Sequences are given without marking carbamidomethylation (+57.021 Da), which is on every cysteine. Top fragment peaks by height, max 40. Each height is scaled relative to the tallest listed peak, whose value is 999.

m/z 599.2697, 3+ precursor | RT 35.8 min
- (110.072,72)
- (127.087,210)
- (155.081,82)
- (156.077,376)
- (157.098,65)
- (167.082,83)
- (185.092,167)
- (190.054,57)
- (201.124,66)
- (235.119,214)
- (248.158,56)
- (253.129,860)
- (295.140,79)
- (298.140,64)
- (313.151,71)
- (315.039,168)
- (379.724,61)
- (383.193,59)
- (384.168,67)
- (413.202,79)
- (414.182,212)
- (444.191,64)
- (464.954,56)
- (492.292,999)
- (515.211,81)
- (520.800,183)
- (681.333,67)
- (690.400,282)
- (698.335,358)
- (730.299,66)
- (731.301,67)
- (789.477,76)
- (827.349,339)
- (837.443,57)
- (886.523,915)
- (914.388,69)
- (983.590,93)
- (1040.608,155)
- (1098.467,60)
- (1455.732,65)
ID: LSDPPTSPSSPSQMMPH 99%
Share of listed intensity explained: 45%; Bond coverage: 10 of 16; Protein: Myotubularin (MTM1, Q13496); Protein positions: 582-598; Species: Homo sapiens; Precursor neutral mass: 1794.787 Da; Residues the ladder does not order: L1-S2, D3-P4, P5-S7, P8-S9, S12-Q13
Fragment ions: 253.129: y2, 156.077: y1, 698.335: b7, 827.349: y7, 235.119: y2-H2O, 414.182: y7(2+), 515.211: y4, 295.140: internal PSQ-H2O, 413.202: b4, 110.072: immonium H, 313.151: internal PSQ, 914.388: y8, 384.168: y3, 201.124: b2, 730.299: y6, 444.191: internal PSQM, 298.140: b3-H2O, 1098.467: y10, 383.193: internal PPTS

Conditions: Sample: Homo sapiens. The data were collected using HCD fragmentation.